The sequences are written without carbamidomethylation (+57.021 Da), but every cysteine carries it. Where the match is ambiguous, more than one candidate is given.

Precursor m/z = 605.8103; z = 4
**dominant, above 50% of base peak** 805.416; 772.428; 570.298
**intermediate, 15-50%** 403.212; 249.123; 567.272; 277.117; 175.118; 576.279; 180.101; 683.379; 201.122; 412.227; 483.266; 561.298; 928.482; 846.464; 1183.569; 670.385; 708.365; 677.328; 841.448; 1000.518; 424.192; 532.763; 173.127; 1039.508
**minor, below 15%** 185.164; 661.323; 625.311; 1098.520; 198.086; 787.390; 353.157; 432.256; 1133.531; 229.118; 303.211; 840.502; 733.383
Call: LM(+15.99)NLHPDVQSLVESGTISAGHAK (confidence 90%)
Calculated mass: 2419.2166 Da
Explained intensity: 35%
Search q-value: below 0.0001
From protein: Chromosomal partitioning protein ParB (parB, A0A0K2G720)
Taxon: Nitrospira moscoviensis
Precursor neutral mass: 2419.212 Da
Order taken from the database: L1-H5, P6-Q9, L11-E13, G15-T16, G20-K23
Identified fragments: 412.227 y4, 483.266 y5, 570.298 y6, 683.379 y7, 841.448 y9, 928.482 y10, 625.311 b5, 532.763 b9++, 576.279 b10++, 201.122 y2-NH3, 1039.508 y11-H2O, 1000.518 b9-CH4SO, 1133.531 b10-H2O, 567.272 b10-H2O++, 353.157 internal-SAGH
Likely co-fragmented peptide: IKFEIGSAYPFEERK (3+, m/z 605.32): 303.211 y2, 432.256 y3, 561.298 y4, 708.365 y5, 805.416 y6, 846.464 b8, 1183.569 y10

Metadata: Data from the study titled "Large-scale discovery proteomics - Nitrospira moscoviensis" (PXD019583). Organism(s): Nitrospira moscoviensis. The sample: run type: fraction series; strain: M-1; genome: NZ_CP011801.1; material: cells; medium: NOB mineral salts medium with nitrite; setting: membrane bioreactor, steady state; extract: soluble protein fraction, high pH reversed-phase fractionated; fraction: high pH fraction 6. Digestion of the proteins employed trypsin. Recorded on Q Exactive.